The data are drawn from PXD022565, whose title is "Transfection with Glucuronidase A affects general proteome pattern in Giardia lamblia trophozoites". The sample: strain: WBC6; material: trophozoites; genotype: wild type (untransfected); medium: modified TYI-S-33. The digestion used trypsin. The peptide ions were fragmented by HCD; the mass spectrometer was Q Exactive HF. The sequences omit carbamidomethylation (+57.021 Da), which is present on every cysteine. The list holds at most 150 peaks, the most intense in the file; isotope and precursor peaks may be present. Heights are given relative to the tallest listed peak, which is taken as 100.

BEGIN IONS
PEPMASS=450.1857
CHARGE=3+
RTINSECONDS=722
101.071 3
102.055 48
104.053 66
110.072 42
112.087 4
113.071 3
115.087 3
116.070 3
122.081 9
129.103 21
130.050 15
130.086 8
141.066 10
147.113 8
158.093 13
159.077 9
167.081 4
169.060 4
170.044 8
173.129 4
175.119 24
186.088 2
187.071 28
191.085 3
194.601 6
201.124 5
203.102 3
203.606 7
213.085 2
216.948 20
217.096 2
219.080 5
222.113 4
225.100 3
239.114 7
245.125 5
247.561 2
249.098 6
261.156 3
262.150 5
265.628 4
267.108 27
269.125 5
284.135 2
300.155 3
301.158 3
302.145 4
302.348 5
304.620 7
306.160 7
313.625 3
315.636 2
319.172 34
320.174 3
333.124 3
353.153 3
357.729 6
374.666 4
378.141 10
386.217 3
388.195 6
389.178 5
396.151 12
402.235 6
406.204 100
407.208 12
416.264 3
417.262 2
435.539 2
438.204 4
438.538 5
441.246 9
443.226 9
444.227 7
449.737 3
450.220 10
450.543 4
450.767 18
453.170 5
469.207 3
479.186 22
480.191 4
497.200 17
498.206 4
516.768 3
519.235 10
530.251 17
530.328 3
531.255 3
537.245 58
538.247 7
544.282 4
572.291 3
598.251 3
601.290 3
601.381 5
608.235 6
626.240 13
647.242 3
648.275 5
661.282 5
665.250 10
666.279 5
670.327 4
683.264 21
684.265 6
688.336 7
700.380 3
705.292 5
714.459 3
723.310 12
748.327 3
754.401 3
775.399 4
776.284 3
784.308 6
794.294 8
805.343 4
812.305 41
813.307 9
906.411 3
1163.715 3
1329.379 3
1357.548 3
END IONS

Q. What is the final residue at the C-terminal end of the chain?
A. Arginine, symbol R.

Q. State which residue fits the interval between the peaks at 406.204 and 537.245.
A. The gap equals 131.041 and corresponds to methionine (M), which has a residue mass of 131.040.

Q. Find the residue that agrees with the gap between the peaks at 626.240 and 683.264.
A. The gap amounts to 57.024; the matching residue is glycine (G) at residue mass 57.021.

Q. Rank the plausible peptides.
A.
1) HEETEGEMSGSR: near certain

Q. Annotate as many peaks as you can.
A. 102.055 = Imm-E; 104.053 = Imm-M; 110.072 = Imm-H; 112.087 = Imm-R-NH3; 158.093 = y1-NH3; 159.077 = int EG-CO; 169.060 = int EG-H2O; 175.119 = y1; 187.071 = int EG; 191.085 = int MS-CO; 194.601 = y4-H2O 2+; 203.606 = y4 2+; 219.080 = int MS; 239.114 = a2; 245.125 = y2-NH3; 262.150 = y2; 267.108 = b2; 269.125 = y5 2+; 301.158 = y3-H2O; 302.145 = y3-NH3; 304.620 = b5-H2O 2+; 313.625 = b5 2+; 319.172 = y3; 320.174 = y3 isotope; 353.153 = y7-H2O 2+; 378.141 = b3-H2O; 388.195 = y4-H2O; 389.178 = y4-NH3; 396.151 = b3; 406.204 = y4; 407.208 = y4 isotope; 469.207 = a4; 479.186 = b4-H2O; 480.191 = b4-H2O isotope; 497.200 = b4; 498.206 = b4 isotope; 519.235 = y5-H2O; 537.245 = y5; 538.247 = y5 isotope; 608.235 = b5-H2O; 626.240 = b5; 648.275 = y6-H2O; 665.250 = b6-H2O; 683.264 = b6; 684.265 = b6 isotope; 705.292 = y7-H2O; 723.310 = y7; 784.308 = a7; 794.294 = b7-H2O; 812.305 = b7; 813.307 = b7 isotope

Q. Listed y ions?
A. y1, y2, y3, y4, y5 and y7.

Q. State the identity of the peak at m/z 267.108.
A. For m/z 267.108, the assignment is b2: the first 2 residues (HE), charge 1+.